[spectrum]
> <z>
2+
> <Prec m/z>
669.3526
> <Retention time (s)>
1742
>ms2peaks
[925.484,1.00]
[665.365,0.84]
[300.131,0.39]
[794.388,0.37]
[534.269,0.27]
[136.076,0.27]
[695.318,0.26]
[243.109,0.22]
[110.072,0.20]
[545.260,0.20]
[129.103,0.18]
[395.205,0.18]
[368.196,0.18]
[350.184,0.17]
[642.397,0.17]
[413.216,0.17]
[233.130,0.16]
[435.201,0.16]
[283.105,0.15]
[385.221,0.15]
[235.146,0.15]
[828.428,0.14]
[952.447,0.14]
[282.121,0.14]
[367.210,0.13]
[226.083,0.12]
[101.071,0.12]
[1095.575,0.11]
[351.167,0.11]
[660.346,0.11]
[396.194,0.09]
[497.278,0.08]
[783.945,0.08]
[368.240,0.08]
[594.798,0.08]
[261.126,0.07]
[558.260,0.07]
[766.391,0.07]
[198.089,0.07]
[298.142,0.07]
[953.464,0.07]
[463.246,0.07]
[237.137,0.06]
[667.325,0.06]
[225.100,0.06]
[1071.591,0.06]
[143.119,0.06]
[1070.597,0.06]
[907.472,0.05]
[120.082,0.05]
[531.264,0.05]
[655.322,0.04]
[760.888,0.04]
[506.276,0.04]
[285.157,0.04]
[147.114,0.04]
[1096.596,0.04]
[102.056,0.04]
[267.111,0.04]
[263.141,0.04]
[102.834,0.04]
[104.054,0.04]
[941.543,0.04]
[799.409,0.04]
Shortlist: {"QNGIPVGPGRGSAAG": "favoured"}
Peak identities:
y10	828.428
y11	925.484
y11(2+)	463.246
y13	1095.575
b2	243.109
b3	300.131
b4	413.216
y7-17	558.260
y8-17	655.322
y11-18	907.472
b2-18	225.100
b2-17	226.083
b3-18	282.121
b3-17	283.105
b4-18	395.205
b4-17	396.194
a1	101.071
a4	385.221
p-18(2+)	660.346
int(NGI)	285.157

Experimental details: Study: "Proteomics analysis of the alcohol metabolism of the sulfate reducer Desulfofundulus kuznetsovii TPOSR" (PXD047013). Organism: Desulfofundulus sp. TPOSR. Experimental condition: strain: TPOSR (DSM 110707); genome: GCF_011393055.1; material: cells; time: mid-exponential phase. Digestion: trypsin. Tandem mass spectra were obtained on Orbitrap Exploris 480 by means of HCD fragmentation.